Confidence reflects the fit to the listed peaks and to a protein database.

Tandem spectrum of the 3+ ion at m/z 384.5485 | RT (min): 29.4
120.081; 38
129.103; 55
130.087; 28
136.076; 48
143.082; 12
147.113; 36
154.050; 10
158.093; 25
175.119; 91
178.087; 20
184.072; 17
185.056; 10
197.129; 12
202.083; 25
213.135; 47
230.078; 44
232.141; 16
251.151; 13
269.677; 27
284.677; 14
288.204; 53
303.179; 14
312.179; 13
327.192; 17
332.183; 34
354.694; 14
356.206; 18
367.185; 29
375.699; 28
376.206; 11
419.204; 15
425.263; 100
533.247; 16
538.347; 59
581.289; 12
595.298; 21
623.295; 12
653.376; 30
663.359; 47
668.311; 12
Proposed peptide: RQALEEIHR - probable, 95%
Mass error: +2.6 ppm
Share of listed intensity explained: 26%
Bond coverage: 4 of 8
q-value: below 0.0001
From protein: Uncharacterized protein (A0A8R1WG88)
Location: 180-188
Order not shown by the fragments: R1-A3, L4-E6
Assignments: 175.119 -> y1, 312.179 -> y2, 425.263 -> y3, 213.135 -> y3²⁺, 356.206 -> b3, 158.093 -> y1-NH3

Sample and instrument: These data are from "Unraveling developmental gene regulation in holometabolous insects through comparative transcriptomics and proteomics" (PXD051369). Biological source: Bombyx mori. Sample details: material: whole animal; time: pupa, day 3 post-pupation; stage: pupa. The sample was digested using trypsin. Data were collected with HCD fragmentation on Orbitrap Exploris 480.